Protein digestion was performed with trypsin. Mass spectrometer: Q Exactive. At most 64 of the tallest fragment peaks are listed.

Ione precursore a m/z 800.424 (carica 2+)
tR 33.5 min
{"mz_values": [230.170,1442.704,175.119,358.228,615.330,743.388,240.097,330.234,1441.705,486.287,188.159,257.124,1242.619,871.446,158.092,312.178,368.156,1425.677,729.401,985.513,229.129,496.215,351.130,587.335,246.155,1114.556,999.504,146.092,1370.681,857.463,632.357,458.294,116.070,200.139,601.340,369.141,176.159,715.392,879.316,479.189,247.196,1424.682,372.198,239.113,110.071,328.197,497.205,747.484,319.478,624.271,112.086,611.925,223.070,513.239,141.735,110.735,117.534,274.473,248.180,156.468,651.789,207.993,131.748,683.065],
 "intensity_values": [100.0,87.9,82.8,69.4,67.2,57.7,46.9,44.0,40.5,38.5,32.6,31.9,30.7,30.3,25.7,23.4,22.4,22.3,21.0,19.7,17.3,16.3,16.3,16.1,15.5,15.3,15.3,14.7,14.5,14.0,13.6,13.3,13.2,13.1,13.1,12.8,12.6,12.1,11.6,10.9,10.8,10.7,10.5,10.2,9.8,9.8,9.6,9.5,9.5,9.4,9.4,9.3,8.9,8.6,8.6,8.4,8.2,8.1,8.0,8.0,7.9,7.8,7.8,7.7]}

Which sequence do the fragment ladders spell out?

The precursor ion (m/z 800.424, charge 2+) has a neutral mass of 1598.833 Da.

y series read C-terminus first; origin at water plus a proton (19.018):
y1 175.119: +156.101 = R
y2 246.155: +71.036 = A
y ion 601.340: +355.185 = a gap, left open
y ion 729.401: +128.061 = Q
y ion 857.463: +128.062 = Q
y ion 985.513: +128.050 = Q
y ion 1114.556: +129.043 = E
y ion 1242.619: +128.063 = Q
MH+ minus the last y ion: 357.22 = Q with the terminal +229.16

b series, reading in from the N-terminus, initial value a proton (1.007):
b1 358.228: +357.221 = Q with the terminal +229.16
b2 486.287: +128.059 = Q
b3 615.330: +129.043 = E
b4 743.388: +128.058 = Q
b5 871.446: +128.058 = Q
b6 999.504: +128.058 = Q

These singly charged ions give only part of the sequence: (tmt)-QQEQQQ[gap 355.185]AR.

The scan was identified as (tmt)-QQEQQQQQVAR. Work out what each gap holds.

QQV weighs 355.186, for the gap of 355.185.
Whole peptide: calculated 1598.833 Da, measured 1598.833.

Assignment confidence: 99%
Labelled peaks: 230.170 is cleaved tag; 175.119 is y1; 358.228 is b1; 615.330 is b3; 743.388 is b4; 330.234 is a1; 486.287 is b2; 257.124 is int QQ; 1242.619 is y10; 871.446 is b5; 158.092 is y1-NH3; 729.401 is y6; 985.513 is y8; 229.129 is y2-NH3; 587.335 is a3; 246.155 is y2; 1114.556 is y9; 999.504 is b6; 857.463 is y7; 458.294 is a2; 601.340 is y5; 715.392 is a4; 328.197 is y3-NH3; 112.086 is imm(R-NH3); 513.239 is int QQQQ